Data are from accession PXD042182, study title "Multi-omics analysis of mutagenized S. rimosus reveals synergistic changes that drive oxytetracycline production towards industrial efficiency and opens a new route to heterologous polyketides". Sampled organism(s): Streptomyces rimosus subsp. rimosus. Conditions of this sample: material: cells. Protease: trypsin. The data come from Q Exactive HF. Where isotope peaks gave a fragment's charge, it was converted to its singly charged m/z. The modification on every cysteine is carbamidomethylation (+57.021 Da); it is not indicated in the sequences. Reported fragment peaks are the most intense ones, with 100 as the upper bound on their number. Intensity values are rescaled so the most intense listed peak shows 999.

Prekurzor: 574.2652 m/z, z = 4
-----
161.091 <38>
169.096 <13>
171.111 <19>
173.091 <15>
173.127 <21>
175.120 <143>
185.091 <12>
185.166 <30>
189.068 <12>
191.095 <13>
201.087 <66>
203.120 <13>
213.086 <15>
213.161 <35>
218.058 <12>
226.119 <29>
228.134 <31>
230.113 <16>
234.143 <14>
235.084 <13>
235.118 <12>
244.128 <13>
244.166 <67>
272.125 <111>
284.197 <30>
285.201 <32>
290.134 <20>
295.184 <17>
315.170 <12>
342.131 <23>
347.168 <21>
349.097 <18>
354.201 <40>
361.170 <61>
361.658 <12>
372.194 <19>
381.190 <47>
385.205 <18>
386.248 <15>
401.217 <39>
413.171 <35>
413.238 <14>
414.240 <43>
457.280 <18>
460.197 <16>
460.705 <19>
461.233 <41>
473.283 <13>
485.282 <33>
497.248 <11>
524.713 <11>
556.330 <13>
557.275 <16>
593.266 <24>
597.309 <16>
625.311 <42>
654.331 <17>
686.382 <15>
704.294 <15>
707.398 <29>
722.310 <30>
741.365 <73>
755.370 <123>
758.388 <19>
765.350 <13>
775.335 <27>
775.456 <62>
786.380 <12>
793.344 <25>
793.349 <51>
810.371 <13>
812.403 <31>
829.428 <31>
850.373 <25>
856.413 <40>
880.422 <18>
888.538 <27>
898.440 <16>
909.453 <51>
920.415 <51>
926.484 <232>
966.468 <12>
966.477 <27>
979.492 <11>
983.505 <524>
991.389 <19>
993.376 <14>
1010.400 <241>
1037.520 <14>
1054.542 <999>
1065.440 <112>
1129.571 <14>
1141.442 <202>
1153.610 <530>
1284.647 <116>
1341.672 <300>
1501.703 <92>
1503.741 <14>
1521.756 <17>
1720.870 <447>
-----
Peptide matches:
1. KDHPDEACGMVAGPAGSGRPER (prob. 0.99)
Chemical formula: C92H148N32O33S2 | Calculated monoisotopic mass: 2293.0328 Da | Error: -0.5 ppm | Backbone bonds with an ion: 15 of 21 | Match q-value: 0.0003 | Protein's organism: Streptomyces rimosus
Peaks accounted for: y(11) = 1054.542, y(12) = 1153.610, y(10) = 983.505, y(14) = 1341.672, b(9) = 1010.400, y(9) = 926.484, b(10) = 1141.442, y(1) = 175.120, y(13) = 1284.647, y(15) = 1501.703, y(7)-NH3 = 741.365, internal EA = 201.087, b(7) = 793.349, y(9)-NH3 = 909.453, b(3) = 381.190, y(3) = 401.217, internal PDEA = 413.171, y(8)-NH3 = 812.403, y(8) = 829.428, internal VAG = 228.134, b(6) = 722.310, b(2)-H2O = 226.119, y(10)-NH3 = 966.477, b(7)-H2O = 775.335, b(5) = 593.266, internal PDE = 342.131, internal VA = 171.111, y(7) = 758.388, y(12)^3 = 385.205, y(5)-NH3 = 597.309, internal EA-CO = 173.091, internal PD = 213.086, b(6)-H2O = 704.294, y(11)-NH3 = 1037.520, b(9)-NH3 = 993.376, b(3)^2 = 191.095, precursor^3 = 765.350, internal PA = 169.096, b(2) = 244.128, b(6)^2 = 361.658, internal PD-CO = 185.091, internal HP = 235.118, internal GM = 189.068, internal CG = 218.058